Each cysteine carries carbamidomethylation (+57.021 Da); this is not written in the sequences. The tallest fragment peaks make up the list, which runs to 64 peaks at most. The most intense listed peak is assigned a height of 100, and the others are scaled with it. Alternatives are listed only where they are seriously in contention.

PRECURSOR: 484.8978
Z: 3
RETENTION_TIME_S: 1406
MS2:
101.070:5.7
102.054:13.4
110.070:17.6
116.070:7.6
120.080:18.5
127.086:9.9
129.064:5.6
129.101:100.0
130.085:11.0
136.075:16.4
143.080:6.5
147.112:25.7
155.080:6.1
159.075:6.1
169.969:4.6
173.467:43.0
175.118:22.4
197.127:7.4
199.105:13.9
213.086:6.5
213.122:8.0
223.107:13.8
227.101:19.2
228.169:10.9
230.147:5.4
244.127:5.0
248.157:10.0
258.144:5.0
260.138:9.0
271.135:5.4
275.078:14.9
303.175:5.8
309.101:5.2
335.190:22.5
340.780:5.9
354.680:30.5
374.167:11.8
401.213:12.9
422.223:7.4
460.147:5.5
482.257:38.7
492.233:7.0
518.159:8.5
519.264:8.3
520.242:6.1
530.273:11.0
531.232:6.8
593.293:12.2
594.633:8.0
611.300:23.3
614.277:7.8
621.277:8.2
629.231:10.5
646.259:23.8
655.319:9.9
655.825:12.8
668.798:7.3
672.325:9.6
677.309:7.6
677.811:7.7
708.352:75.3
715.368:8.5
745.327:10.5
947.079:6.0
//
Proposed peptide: VKNCQDPEFSTK [very strong]
Precursor mass error: +0.1 ppm
Bond coverage: 8 of 11
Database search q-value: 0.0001
From protein: Copine-1 (H4Q32_023384, A0ABQ8MAD7)
Matched peaks:
imm Q	101.070
imm E	102.054
y(2)-NH3²⁺	116.070
imm F	120.080
y(1)-H2O	129.101
y(1)-NH3	130.085
y(1)	147.112
b(2)	228.169
y(2)-H2O	230.147
y(2)	248.157
y(3)	335.190
y(6)²⁺	354.680
internal PEF	374.167
y(4)	482.257
internal NCQD	518.159
internal KNCQ	531.232
y(5)-H2O	593.293
y(5)	611.300
y(11)²⁺	677.309
y(11)²⁺ 13C	677.811
y(6)	708.352
b(6)	745.327

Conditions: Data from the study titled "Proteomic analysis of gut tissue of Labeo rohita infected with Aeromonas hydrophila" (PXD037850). Taxon: Labeo rohita. Conditions of this sample: material: intestine tissue; treatment: vehicle (PBS injection); time: 48 hours post infection. The proteins underwent trypsin digestion. Measured on Orbitrap Fusion (HCD).